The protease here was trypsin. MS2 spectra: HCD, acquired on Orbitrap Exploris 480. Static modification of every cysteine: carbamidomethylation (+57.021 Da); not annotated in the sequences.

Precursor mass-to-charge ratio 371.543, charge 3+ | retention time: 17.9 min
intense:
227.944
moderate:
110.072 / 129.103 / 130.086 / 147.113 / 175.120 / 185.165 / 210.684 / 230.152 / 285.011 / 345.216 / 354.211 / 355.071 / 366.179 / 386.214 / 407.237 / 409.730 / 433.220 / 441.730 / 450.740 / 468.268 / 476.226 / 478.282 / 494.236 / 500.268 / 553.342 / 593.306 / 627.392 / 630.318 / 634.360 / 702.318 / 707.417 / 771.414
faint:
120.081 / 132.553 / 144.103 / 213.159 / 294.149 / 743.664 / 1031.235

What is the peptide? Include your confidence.
IVEHQVLM[Oxidation]K
Estimated probability: 99%

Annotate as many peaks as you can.
129.103 (y1-H2O); 386.214 (y6++); 354.211 (y6-CH4SO++); 185.165 (a2); 147.113 (y1); 441.730 (y7-H2O++); 110.072 (imm(H)); 500.268 (y8++); 130.086 (y1-NH3); 478.282 (internal HQVL); 366.179 (internal VEH); 634.360 (y5); 468.268 (y8-CH4SO++); 230.152 (y2-CH4SO); 407.237 (y3); 494.236 (internal VEHQ); 450.740 (y7++); 707.417 (y6-CH4SO); 771.414 (y6); 294.149 (y2); 213.159 (b2)

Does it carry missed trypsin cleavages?
The peptide contains none.

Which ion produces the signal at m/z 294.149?
The peak at m/z 294.149 is the ion y2, which here means the last 2 residues (MK), charge 1+.

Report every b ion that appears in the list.
b2.

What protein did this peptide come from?
Calcium/calmodulin-dependent protein kinase type IV (Camk4, P08414, Mus musculus), residues 187 to 195 (other genes whose proteins hold it: 2).